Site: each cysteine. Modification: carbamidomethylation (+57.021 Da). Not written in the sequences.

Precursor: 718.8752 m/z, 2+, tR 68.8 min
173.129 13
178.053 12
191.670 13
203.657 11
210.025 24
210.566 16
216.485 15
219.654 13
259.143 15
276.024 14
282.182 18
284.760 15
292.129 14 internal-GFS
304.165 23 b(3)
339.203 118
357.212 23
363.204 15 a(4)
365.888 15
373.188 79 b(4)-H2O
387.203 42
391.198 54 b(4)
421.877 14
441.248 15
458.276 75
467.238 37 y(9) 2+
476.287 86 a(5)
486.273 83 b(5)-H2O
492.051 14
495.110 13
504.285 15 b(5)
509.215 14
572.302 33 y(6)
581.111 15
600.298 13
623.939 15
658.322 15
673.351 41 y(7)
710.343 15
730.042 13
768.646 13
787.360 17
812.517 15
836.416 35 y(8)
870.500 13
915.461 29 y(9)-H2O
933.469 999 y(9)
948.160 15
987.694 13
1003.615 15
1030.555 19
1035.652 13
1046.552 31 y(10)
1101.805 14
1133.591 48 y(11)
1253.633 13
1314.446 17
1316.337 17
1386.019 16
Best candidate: VGFSIPYTGPAAEK (very likely)
Chemical formula: C67H101N15O20 | Mass error: +0.8 ppm | Share of listed intensity explained: 66% | Bond coverage: 6 of 13 | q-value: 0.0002 | Source protein: Branched-chain amino acid ABC transporter,periplasmic amino acid-binding protein (cbdbA897, A0A916KMI2) | Location: 52-65 | Organism: Dehalococcoides mccartyi | Residues the ladder does not order: V1-F3, G9-K14

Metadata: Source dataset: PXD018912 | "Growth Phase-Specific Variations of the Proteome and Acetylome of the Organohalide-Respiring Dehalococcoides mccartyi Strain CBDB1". Taxon: Dehalococcoides mccartyi CBDB1. Urea lysis with freeze/thaw and sonication, DTT/IAA, trypsin digestion, C18 desalting; acetyl-lysine peptides enriched with PTMScan antibody beads; nanoLC C18 100 min gradient, Orbitrap Fusion or Q Exactive HF, HCD data-dependent acquisition. Sample conditions: strain: CBDB1; material: cells; medium: carbonate-buffered synthetic medium with acetate, hydrogen and 1,2,3-trichlorobenzene. Peptides were generated by digestion with trypsin.